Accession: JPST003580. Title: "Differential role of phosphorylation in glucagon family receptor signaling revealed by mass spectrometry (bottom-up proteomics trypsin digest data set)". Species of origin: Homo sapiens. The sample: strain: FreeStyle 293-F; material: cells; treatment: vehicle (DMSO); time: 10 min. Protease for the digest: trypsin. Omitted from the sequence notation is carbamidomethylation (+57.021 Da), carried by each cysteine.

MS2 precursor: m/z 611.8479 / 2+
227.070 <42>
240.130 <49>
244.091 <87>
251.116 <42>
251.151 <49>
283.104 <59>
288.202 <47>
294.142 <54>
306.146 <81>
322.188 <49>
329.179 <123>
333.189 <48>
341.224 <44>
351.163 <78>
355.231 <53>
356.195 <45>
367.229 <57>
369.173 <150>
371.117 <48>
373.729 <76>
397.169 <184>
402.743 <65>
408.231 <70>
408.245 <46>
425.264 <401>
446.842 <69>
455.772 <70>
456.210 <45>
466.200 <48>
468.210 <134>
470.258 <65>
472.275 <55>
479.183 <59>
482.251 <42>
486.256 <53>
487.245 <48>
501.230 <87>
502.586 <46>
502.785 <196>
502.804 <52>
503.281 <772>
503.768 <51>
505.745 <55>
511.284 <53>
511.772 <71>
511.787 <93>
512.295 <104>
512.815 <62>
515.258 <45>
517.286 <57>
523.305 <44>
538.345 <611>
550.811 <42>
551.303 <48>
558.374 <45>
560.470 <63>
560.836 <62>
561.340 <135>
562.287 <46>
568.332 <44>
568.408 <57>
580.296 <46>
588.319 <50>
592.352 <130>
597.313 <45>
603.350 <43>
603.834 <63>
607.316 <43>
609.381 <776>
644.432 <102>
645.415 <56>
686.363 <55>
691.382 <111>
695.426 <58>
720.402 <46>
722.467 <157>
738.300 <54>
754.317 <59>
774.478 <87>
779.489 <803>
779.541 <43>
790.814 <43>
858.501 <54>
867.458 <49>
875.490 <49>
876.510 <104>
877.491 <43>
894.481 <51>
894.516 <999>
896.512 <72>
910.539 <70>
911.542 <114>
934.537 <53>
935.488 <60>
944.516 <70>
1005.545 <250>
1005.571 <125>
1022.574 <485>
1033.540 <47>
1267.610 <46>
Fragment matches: 288.202 [y2]; 425.264 [y3]; 538.345 [y4]; 609.381 [y5]; 722.467 [y6]; 779.489 [y7]; 894.516 [y8]; 1022.574 [y9]; 511.787 [y9 2+]; 568.332 [y10 2+]; 329.179 [b3]; 501.230 [b5]; 935.488 [b9]; 408.231 [y3-NH3]; 592.352 [y5-NH3]; 876.510 [y8-H2O]; 877.491 [y8-NH3]; 1005.545 [y9-NH3]; 502.785 [y9-H2O 2+]; 503.281 [y9-NH3 2+]; 244.091 [int QD]; 251.151 [int LH]; 322.188 [int ALH]; 355.231 [int GLAL]
Candidate: SLQDGLALHIR (confidence 99%)
PTMs: none; Matched intensity: 58%; Protein match: Acetyl-CoA carboxylase 1 (ACACA, Q13085); Location: 66-76; Species: Homo sapiens; Precursor neutral mass: 1221.681 Da; Termini: one end was not made by the enzyme; Residues the ladder does not order: I10-R11